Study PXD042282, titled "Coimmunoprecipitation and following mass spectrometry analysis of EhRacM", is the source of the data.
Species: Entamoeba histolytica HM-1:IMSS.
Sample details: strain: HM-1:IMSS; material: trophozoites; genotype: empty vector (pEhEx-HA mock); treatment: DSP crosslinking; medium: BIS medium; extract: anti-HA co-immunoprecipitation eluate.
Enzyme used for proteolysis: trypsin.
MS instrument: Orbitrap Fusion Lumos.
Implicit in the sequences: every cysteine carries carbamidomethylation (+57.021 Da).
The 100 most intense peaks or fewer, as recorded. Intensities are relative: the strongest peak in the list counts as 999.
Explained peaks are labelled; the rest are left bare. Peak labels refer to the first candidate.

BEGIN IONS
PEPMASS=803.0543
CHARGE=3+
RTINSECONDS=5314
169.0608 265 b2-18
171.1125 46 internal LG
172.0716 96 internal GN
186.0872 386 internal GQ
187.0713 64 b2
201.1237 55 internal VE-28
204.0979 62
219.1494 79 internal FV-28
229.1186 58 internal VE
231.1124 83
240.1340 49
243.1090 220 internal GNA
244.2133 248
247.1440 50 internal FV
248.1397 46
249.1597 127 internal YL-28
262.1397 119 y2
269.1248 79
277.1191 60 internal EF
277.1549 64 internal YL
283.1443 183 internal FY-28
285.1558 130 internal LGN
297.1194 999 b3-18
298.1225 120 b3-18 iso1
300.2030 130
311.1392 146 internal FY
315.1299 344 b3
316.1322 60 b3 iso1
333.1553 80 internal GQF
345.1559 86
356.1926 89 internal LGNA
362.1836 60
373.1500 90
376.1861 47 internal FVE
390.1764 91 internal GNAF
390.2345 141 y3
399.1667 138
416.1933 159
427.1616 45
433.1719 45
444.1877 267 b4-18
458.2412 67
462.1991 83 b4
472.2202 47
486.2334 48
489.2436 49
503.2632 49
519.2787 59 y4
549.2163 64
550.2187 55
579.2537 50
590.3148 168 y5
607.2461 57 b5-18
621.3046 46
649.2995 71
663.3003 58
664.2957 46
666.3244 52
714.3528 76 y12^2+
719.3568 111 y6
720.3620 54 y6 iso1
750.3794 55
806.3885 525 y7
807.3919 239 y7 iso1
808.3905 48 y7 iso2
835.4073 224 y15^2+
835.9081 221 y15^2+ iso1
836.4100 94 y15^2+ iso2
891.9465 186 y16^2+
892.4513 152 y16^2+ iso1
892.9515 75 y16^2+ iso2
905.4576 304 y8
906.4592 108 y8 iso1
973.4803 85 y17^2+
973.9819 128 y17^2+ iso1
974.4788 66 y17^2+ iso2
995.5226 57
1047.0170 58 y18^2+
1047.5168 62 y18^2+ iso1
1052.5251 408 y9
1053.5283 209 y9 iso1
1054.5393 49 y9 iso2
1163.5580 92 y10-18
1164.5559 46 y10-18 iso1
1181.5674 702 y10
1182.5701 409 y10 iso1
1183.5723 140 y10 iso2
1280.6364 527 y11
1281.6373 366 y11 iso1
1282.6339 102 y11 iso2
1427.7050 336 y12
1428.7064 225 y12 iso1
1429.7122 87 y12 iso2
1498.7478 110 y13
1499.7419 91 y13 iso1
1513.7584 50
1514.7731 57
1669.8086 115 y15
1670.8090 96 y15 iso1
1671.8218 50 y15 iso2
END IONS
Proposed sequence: EGQFYLGNAFVEFVSEAEKDK
Conf.: 99%
Chemical formula: C110H159N25O36 | Calculated mass: 2406.1380 Da | Backbone bonds with an ion: 17 of 20 | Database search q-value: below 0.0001 | Protein: La ribonucleoprotein, putative (EHI_053830, C4MBD7) | Position in protein: 127-147 | Species: Entamoeba histolytica | Order taken from the database: E1-G2, G7-N8, D20-K21